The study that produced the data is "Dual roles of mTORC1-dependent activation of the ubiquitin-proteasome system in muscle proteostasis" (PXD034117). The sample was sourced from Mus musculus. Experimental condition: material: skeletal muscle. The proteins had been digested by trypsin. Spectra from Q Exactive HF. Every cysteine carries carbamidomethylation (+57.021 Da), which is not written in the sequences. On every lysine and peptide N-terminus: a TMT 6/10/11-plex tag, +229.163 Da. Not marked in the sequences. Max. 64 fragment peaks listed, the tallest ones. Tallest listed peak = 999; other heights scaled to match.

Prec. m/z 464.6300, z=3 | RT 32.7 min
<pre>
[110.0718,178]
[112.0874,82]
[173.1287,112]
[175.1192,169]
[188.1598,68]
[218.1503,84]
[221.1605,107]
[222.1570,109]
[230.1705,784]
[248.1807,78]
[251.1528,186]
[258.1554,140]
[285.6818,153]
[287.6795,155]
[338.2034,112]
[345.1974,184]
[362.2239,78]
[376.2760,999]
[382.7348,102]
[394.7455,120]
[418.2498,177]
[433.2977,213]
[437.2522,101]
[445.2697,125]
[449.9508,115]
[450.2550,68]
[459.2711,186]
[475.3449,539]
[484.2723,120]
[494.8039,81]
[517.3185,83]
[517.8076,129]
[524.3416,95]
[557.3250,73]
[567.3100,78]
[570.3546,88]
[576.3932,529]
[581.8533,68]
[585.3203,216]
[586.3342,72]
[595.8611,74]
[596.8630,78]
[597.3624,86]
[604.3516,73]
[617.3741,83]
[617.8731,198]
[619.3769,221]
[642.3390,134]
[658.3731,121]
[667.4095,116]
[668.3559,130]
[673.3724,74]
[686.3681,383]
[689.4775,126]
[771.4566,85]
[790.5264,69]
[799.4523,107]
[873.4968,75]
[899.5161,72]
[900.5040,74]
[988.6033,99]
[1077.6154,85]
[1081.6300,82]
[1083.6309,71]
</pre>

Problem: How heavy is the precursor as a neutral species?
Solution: Taking the proton mass 1.00728 off the m/z and then multiplying by 3 gives 1390.868 Da.

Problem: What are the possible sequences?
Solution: DRTTLTVK (confidence 90%)

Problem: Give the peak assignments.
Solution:
376.28,y1
230.17,intact tag
475.34,y2
576.39,y3
686.37,b4-NH3
585.32,b3-NH3
251.15,b2 2+
459.27,b6 2+
345.20,b1
258.16,int(RT)
689.48,y4
484.27,b2-NH3
799.45,b5-NH3
524.34,y7 2+
112.09,imm(R-NH3)
900.50,b6-NH3
899.52,b6-H2O
790.53,y5